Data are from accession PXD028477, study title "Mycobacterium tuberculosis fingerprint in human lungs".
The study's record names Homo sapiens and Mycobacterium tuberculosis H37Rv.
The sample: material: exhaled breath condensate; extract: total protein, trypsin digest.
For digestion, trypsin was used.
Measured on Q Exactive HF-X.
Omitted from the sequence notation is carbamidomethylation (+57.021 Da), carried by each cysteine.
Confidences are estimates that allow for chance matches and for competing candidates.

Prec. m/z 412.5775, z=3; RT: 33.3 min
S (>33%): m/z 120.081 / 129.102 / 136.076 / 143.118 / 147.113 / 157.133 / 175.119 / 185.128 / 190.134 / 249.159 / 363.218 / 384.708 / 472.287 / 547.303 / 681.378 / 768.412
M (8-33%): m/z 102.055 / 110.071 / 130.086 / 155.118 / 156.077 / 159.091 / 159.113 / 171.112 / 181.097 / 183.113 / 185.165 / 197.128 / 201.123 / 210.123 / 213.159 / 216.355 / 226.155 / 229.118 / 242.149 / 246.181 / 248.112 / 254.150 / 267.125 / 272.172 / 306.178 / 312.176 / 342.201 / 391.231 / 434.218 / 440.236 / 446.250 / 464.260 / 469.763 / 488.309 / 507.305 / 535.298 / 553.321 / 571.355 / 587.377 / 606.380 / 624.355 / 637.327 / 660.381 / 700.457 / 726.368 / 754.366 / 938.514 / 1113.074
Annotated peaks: y1 175.119 | y2 312.176 | y3 440.236 | y4 553.321 | y5 624.355 | y6 681.378 | y7 768.412 | y7(2+) 384.708 | y9 938.514 | y9(2+) 469.763 | b2 185.128 | a2 157.133 | ALG internal 242.149 | imm H 110.071
Putative peptide: IALGISGAIQHR
How sure: 0.99
Could also be: nothing close
Modifications: none
Monoisotopic mass: 1234.7146 Da
Error: -3.2 ppm
Intensity explained: 30%
Cleavages seen: 9 of 11
Species: Mycobacterium tuberculosis
Precursor neutral mass: 1234.711 Da